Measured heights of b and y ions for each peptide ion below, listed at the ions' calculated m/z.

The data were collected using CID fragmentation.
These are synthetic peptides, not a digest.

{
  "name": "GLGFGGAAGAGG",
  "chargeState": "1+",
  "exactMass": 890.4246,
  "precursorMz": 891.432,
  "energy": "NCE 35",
  "peaks": [[332.1565,200,"y5"],[403.1936,500,"y6"],[432.2242,200,"b5"],[460.2150,800,"y7"],[489.2456,100,"b6"],[517.2365,1899,"y8"],[560.2827,1100,"b7"],[631.3198,3601,"b8"],[664.3049,1100,"y9"],[688.3413,2100,"b9"],[721.3264,5200,"y10"],[759.3784,10000,"b10"],[816.3999,3401,"b11"],[834.4105,1500,"y11"]]
}

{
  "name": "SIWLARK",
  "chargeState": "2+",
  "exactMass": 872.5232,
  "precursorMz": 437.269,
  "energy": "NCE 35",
  "peaks": [[147.1128,200,"y1"],[201.1234,1500,"b2"],[303.2139,300,"y2"],[337.2108,10000,"y5++"],[374.2510,2600,"y3"],[387.2027,1200,"b3"],[393.7529,400,"y6++"],[487.3351,3501,"y4"],[500.2867,400,"b4"],[673.4144,9902,"y5"],[727.4250,1000,"b6"]]
}

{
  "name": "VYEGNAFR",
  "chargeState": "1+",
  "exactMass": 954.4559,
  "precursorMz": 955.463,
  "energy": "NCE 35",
  "peaks": [[322.1874,200,"y2"],[393.2245,300,"y3"],[507.2674,300,"y4"],[563.2460,100,"b5"],[564.2889,10000,"y5"],[634.2831,600,"b6"],[693.3315,400,"y6"],[781.3515,300,"b7"],[856.3948,300,"y7"]]
}

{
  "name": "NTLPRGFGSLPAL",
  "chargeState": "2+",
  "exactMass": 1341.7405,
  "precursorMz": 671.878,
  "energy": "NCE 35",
  "peaks": [[216.0979,200,"b2"],[300.1918,4399,"y3"],[329.1819,400,"b3"],[413.2758,500,"y4"],[507.7902,400,"y10++"],[522.2853,300,"b10++"],[557.3293,300,"y6"],[564.3322,1100,"y11++"],[570.8116,900,"b11++"],[582.3358,100,"b5"],[606.3302,2700,"b12++"],[614.8561,500,"y12++"],[639.3573,200,"b6"],[786.4257,600,"b7"],[843.4471,200,"b8"],[930.4792,700,"b9"],[1014.5731,3301,"y10"],[1043.5632,10000,"b10"],[1127.6571,400,"y11"]]
}

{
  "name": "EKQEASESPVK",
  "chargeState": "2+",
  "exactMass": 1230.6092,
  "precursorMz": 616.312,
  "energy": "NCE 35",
  "peaks": [[246.1812,548,"y2"],[258.1448,1781,"b2"],[323.6740,274,"y6++"],[343.2340,1370,"y3"],[359.1925,137,"y7++"],[386.2034,2739,"b3"],[401.6825,137,"b7++"],[423.7138,822,"y8++"],[430.2660,7124,"y4"],[445.1985,274,"b8++"],[487.7431,2329,"y9++"],[493.7249,411,"b9++"],[515.2460,1918,"b4"],[551.7906,4658,"y10++"],[559.3086,3013,"y5"],[586.2831,822,"b5"],[646.3406,6714,"y6"],[673.3151,411,"b6"],[717.3777,6025,"y7"],[802.3577,1370,"b7"],[846.4203,9180,"y8"],[889.3898,685,"b8"],[974.4789,10000,"y9"],[1085.5110,1506,"b10"]]
}

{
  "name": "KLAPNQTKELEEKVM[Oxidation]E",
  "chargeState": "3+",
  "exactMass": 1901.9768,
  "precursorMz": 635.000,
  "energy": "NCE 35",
  "peaks": [[242.1863,400,"b2"],[262.6632,100,"b5++"],[295.0958,900,"y2"],[313.2234,700,"b3"],[394.1642,500,"y3"],[441.2638,300,"b8++"],[447.2179,200,"y7++"],[505.7851,1200,"b9++"],[511.7392,200,"y8++"],[522.2592,800,"y4"],[524.3191,300,"b5"],[562.3271,800,"b10++"],[575.7866,700,"y9++"],[626.3105,1200,"y10++"],[626.8484,900,"b11++"],[651.3018,1100,"y5"],[652.3777,700,"b6"],[690.3398,300,"y11++"],[691.3698,700,"b12++"],[747.3613,600,"y12++"],[753.4254,900,"b7"],[755.4172,1100,"b13++"],[780.3444,1600,"y6"],[795.8876,8599,"y13++"],[804.9514,800,"b14++"],[831.4062,9800,"y14++"],[878.4691,900,"b15++"],[881.5203,700,"b8"],[887.9482,10000,"y15++"],[893.4285,1600,"y7"],[1010.5629,100,"b9"],[1022.4711,1400,"y8"],[1150.5660,200,"y9"]]
}

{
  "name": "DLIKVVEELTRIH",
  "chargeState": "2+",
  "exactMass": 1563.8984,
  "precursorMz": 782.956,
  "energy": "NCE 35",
  "peaks": [[229.1183,465,"b2"],[269.1608,930,"y2"],[342.2024,1047,"b3"],[384.7218,116,"y6++"],[399.2420,233,"b7++"],[425.2619,1744,"y3"],[470.2973,930,"b4"],[498.7773,233,"y8++"],[520.3054,233,"b9++"],[526.3096,2673,"y4"],[548.3115,349,"y9++"],[569.3657,3489,"b5"],[570.8292,1047,"b10++"],[612.3589,3257,"y10++"],[639.3937,2791,"y5"],[648.8797,5234,"b11++"],[668.4341,3022,"b6"],[668.9010,3489,"y11++"],[705.4218,4070,"b12++"],[725.4431,4302,"y12++"],[768.4363,5698,"y6"],[797.4767,814,"b7"],[897.4789,5581,"y7"],[926.5193,1279,"b8"],[996.5472,10000,"y8"],[1039.6034,1511,"b9"],[1095.6157,6045,"y9"],[1140.6511,698,"b10"],[1223.7107,1395,"y10"],[1296.7522,3604,"b11"],[1336.7947,233,"y11"],[1409.8362,7207,"b12"]]
}